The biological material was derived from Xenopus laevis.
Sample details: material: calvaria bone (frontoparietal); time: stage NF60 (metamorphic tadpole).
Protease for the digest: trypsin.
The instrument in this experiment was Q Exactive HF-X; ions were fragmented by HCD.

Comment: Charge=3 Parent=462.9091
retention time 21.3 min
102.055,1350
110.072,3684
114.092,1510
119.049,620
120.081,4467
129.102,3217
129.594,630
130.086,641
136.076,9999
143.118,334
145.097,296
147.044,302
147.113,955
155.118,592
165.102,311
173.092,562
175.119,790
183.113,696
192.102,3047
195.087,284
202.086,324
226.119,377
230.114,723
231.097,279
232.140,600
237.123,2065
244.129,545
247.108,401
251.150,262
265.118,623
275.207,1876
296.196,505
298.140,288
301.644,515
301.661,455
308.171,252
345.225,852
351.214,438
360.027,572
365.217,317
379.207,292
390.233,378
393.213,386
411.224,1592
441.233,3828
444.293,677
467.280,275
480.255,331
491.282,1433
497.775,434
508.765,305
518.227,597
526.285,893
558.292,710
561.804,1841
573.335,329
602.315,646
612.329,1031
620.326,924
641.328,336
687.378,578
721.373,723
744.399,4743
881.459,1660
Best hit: YTAGLHGNEVLGR
How sure: confident
Lower-ranked matches: none
Mods: none; Precursor mass error: +0.2 ppm; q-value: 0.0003
Marked peaks: 102.055 is E immonium, 110.072 is H immonium, 136.076 is Y immonium, 145.097 is int. TA-28, 173.092 is int. TA, 175.119 is y1, 195.087 is int. HG, 230.114 is int. TAG, 232.140 is y2, 237.123 is a2, 247.108 is b2-18, 251.150 is int. LH, 265.118 is b2, 308.171 is int. GLH, 345.225 is y3, 379.207 is int. AGLH, 441.233 is y8^2, 444.293 is y4, 497.775 is y9^2, 526.285 is y10^2, 561.804 is y11^2, 573.335 is y5, 612.329 is y12^2, 687.378 is y6, 744.399 is y7, 881.459 is y8